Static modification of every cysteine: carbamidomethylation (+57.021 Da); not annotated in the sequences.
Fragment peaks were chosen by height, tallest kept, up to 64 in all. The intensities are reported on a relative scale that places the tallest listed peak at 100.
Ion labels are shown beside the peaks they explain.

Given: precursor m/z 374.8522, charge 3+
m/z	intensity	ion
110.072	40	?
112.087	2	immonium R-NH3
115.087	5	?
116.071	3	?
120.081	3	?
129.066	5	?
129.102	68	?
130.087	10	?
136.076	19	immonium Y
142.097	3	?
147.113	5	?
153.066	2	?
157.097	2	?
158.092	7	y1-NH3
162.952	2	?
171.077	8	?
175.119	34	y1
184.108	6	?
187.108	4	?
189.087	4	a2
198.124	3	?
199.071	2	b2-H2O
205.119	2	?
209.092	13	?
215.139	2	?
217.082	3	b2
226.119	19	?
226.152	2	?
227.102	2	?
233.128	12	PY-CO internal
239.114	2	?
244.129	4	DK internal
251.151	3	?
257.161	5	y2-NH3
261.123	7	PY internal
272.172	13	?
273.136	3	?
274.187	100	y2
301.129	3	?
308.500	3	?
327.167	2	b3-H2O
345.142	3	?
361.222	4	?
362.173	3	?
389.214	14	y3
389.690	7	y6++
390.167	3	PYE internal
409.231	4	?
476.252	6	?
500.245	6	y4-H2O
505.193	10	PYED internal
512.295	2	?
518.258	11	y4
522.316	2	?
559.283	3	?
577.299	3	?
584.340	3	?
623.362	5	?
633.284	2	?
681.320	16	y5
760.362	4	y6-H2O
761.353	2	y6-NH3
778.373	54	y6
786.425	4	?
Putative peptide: TDKPYEDVR (99%)
Explained intensity: 54% | Backbone bonds with an ion: 7 of 8 | Measured neutral mass: 1121.535 Da

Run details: Species in the dataset: Spodoptera frugiperda and Trichoplusia ni. Experimental condition: strain: Sf21; material: cells; extract: tryptic peptides, high pH reversed-phase prefractionated; method: MaxQuant Andromeda peak list, HCD FTMS. Cleaved with trypsin. Multiply charged fragments may be listed at their singly charged m/z, since the data were charge-deconvoluted.